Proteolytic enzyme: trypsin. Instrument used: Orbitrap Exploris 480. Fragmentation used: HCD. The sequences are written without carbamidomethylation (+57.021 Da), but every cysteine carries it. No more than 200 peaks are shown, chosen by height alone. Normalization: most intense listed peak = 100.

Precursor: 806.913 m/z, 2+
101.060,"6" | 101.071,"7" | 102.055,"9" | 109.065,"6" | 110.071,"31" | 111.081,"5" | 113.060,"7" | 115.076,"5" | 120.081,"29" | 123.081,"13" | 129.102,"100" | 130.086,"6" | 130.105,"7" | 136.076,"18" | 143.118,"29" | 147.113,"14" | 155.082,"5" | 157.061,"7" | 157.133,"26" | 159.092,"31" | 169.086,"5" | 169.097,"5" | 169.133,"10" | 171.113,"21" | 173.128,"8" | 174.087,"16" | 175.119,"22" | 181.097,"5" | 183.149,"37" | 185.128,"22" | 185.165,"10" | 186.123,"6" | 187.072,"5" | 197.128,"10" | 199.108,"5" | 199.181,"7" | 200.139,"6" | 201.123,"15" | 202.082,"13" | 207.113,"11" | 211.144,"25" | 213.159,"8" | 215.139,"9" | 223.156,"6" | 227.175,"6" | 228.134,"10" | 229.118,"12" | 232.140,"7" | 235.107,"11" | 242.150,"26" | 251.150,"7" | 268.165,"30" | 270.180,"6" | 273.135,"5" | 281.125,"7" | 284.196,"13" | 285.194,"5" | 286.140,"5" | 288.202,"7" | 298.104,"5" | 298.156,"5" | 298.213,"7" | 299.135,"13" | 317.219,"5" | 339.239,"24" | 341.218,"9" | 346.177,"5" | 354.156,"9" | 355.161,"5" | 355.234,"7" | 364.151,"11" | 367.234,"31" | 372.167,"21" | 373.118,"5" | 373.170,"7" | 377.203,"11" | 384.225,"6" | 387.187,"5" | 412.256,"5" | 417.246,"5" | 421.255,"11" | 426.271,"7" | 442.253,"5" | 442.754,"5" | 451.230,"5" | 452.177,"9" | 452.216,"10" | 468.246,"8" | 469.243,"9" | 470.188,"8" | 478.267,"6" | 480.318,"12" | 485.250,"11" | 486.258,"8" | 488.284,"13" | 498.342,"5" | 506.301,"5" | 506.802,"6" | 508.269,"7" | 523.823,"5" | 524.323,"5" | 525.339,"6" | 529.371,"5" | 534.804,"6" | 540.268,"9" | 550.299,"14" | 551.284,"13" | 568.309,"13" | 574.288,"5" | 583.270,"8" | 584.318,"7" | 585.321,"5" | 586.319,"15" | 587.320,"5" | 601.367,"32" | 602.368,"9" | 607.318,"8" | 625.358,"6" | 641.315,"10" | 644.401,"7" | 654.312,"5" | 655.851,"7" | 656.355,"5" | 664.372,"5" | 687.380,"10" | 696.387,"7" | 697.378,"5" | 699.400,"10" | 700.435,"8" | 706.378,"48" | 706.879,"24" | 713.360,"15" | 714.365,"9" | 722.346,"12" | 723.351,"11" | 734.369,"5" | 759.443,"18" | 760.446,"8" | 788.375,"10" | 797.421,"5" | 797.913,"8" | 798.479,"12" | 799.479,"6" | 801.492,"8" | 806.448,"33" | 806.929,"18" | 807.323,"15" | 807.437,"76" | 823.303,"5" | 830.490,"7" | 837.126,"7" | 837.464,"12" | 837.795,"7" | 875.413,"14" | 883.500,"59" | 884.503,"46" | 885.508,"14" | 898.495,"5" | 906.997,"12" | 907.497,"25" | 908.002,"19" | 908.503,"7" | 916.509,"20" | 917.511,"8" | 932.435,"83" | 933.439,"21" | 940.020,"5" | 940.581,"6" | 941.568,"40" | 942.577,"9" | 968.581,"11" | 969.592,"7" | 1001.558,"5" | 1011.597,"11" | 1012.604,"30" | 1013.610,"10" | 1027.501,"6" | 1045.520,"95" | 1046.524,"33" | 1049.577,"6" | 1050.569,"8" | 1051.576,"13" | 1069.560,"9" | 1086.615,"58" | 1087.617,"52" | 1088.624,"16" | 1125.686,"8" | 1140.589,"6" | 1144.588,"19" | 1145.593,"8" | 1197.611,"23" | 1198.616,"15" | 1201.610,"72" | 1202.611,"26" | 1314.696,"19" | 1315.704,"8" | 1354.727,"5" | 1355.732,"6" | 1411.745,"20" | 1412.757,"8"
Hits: {"NSPLGVIGSFTYTEK": 0.99}
Modified residues: none
Formula: C73H113N17O24
Monoisotopic mass: 1611.8144 Da
Cleavages seen: 12 of 14
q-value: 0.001
Precursor neutral mass: 1611.811 Da
Fragment matches: y1 at 147.113; y3 at 377.203; y4 at 540.268; y5 at 641.315; y6 at 788.375; y7 at 875.413; y8 at 932.435; y9 at 1045.520; y10 at 1144.588; y11 at 1201.610; y12 at 1314.696; y13 at 1411.745; y13++ at 706.378; b2 at 202.082; b3 at 299.135; b5 at 469.243; b6 at 568.309; y1-H2O at 129.102; y1-NH3 at 130.086; y9-H2O at 1027.501; y13-H2O++ at 697.378; b3-H2O at 281.125; b5-H2O at 451.230; b5-NH3 at 452.216; b6-H2O at 550.299; b6-NH3 at 551.284; b7-NH3 at 664.372; a2 at 174.087; p-H2O++ at 797.913; PLG internal at 268.165; LGV internal at 270.180; PLGV internal at 367.234; PLGVI internal at 480.318; immonium E at 102.055; immonium F at 120.081; immonium Y at 136.076; y1-H2O iso1 at 130.105; y13++ iso1 at 706.879; y8 iso1 at 933.439; y9 iso1 at 1046.524; y10 iso1 at 1145.593; y11 iso1 at 1202.611; y12 iso1 at 1315.704; y13 iso1 at 1412.757